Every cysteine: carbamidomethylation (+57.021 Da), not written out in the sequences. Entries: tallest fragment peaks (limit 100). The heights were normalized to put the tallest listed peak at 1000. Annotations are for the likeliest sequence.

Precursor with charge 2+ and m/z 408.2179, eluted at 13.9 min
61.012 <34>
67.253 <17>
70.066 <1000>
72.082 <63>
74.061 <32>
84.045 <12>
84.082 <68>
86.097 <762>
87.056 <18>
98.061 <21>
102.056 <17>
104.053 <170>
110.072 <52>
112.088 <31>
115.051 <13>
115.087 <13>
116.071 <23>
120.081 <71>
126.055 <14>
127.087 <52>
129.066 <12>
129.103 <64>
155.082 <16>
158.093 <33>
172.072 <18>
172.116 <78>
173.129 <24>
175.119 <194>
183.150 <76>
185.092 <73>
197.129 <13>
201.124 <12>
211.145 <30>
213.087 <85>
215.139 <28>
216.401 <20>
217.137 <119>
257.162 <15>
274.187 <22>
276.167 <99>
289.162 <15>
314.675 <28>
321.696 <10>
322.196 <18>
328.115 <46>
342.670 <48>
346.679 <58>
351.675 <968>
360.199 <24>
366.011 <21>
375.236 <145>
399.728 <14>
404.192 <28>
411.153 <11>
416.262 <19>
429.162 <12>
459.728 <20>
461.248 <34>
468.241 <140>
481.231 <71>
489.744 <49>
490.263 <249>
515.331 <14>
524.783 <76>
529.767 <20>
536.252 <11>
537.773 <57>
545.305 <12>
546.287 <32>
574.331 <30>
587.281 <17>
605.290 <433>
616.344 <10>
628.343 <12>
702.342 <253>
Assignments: 175.119 y1 +R; 274.187 y2 +V; 375.236 y3 +T; 490.263 y4 +D; 605.290 y5 +D; 702.342 y6 +P; 351.675 y6²⁺; 211.145 b2 +LP; 158.093 y1-NH3; 257.162 y2-NH3; 587.281 y5-H2O; 342.670 y6-H2O²⁺; 183.150 a2; 173.129 internal-TV-CO; 185.092 internal-PD-CO; 201.124 internal-TV; 213.087 internal-PD; 328.115 internal-PDD; 429.162 internal-PDDT; 70.066 immonium P; 72.082 immonium V; 74.061 immonium T; 86.097 immonium L/I; 112.088 immonium R-NH3
Matches:
1. LPDDTVR [high, 99%]
Molecular formula: C34H58N10O13
Share of listed intensity explained: 71%
Backbone bonds with an ion: 6 of 6
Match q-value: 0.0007
Source protein: DNA-directed RNA polymerase subunit beta (rpoB, A0A0S4KTQ2)
Position in protein: 1020-1026
Observed mass: 814.421 Da

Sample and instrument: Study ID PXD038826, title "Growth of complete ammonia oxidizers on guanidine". Taxonomy: Candidatus Nitrospira inopinata. Digestion: trypsin. Acquired on Q Exactive HF with HCD.